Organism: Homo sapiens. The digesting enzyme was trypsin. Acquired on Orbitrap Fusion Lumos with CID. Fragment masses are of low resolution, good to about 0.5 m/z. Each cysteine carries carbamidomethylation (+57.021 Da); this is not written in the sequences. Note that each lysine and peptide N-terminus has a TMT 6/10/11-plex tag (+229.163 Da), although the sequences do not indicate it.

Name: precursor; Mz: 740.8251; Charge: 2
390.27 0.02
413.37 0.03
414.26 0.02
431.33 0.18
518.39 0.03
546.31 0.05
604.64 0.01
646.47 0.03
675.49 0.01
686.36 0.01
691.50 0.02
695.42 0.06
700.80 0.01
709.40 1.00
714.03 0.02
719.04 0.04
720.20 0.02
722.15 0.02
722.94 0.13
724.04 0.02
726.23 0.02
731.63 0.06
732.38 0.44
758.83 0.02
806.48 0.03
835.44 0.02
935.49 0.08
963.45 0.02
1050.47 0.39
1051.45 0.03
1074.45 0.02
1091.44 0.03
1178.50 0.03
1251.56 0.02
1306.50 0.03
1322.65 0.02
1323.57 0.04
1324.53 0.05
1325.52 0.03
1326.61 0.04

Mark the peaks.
[(431.33, "y3"), (963.45, "y7"), (1091.44, "y8"), (390.27, "b1"), (518.39, "b2"), (646.47, "b3"), (806.48, "b4"), (935.49, "b5"), (1050.47, "b6"), (1178.50, "b7"), (1306.50, "b8"), (413.37, "y3-H2O"), (1051.45, "b6 M+1")]

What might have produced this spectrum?
CQQCEDQQR
Certainty: 99%
Competing matches: none found

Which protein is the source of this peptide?
Sarcolemmal membrane-associated protein (SLMAP, Q14BN4), residues 641 to 649.